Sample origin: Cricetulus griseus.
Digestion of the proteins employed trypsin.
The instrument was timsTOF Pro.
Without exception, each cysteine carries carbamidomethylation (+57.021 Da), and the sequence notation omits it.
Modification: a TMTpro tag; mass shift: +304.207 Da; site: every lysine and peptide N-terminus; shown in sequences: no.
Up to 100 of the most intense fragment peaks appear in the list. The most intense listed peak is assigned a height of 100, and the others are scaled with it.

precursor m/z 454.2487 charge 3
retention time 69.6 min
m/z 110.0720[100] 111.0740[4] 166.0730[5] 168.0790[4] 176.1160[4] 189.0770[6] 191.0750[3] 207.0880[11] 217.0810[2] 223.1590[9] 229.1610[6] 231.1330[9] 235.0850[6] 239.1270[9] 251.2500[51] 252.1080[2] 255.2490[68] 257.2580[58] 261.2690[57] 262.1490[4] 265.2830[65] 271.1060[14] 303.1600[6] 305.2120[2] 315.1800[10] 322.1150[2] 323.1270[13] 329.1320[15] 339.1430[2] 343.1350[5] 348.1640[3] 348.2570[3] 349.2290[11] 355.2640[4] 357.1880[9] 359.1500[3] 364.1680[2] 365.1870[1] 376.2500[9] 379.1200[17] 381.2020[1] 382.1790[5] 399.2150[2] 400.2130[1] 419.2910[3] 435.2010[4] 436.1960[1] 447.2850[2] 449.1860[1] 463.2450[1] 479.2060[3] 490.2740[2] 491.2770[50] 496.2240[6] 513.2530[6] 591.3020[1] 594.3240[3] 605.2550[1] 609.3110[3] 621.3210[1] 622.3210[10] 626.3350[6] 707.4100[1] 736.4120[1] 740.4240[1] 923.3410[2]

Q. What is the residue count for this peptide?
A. 9 residues in total.

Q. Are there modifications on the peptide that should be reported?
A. None.

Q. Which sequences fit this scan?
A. ADMLLNHSR
Certainty: 99%

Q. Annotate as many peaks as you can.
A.
110.07 imm. H
111.07 imm. H isotope
262.15 y(2)
305.21 intact tag
339.14 int NHS
348.26 a(1)
376.25 b(1)
381.20 y(3)-H2O
382.18 y(3)-NH3
399.22 y(3)
491.28 b(2)
496.22 y(4)-NH3
513.25 y(4)
594.32 a(3)
609.31 y(5)-NH3
622.32 b(3)
626.34 y(5)

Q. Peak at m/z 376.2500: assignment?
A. The signal at m/z 376.2500 corresponds to b(1), namely the first residue (A), charge 1+.